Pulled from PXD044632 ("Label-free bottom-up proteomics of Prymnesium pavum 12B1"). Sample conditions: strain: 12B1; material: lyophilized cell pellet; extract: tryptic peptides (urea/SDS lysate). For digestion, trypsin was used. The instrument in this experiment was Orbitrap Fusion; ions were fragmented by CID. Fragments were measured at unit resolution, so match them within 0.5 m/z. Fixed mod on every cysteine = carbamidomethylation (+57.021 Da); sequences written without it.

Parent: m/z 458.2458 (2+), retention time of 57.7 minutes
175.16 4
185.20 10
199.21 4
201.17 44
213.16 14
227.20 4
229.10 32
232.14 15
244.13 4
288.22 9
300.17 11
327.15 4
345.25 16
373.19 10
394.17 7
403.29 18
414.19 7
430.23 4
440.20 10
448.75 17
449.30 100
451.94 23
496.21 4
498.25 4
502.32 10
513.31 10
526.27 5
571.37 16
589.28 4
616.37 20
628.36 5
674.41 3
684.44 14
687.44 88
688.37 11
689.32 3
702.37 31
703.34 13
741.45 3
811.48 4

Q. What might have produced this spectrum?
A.
1. DIANVDLR (prob. 99%)

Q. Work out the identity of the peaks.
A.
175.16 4 y(1)
185.20 10 unknown
199.21 4 unknown
201.17 44 a(2)
213.16 14 unknown
227.20 4 unknown
229.10 32 b(2)
232.14 15 unknown
244.13 4 unknown
288.22 9 y(2)
300.17 11 b(3)
327.15 4 unknown
345.25 16 unknown
373.19 10 unknown
394.17 7 unknown
403.29 18 y(3)
414.19 7 b(4)
430.23 4 unknown
440.20 10 unknown
448.75 17 unknown
449.30 100 prec-H2O^2
451.94 23 unknown
496.21 4 b(5)-NH3
498.25 4 unknown
502.32 10 y(4)
513.31 10 b(5)
526.27 5 unknown
571.37 16 unknown
589.28 4 unknown
616.37 20 y(5)
628.36 5 b(6)
674.41 3 unknown
684.44 14 unknown
687.44 88 y(6)
688.37 11 y(6) M+1
689.32 3 unknown
702.37 31 unknown
703.34 13 unknown
741.45 3 b(7)
811.48 4 unknown

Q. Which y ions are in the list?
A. y1, y2, y3, y4, y5 and y6.

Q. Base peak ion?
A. The peak at m/z 449.30 belongs to prec-H2O^2, i.e. the whole peptide after loss of water.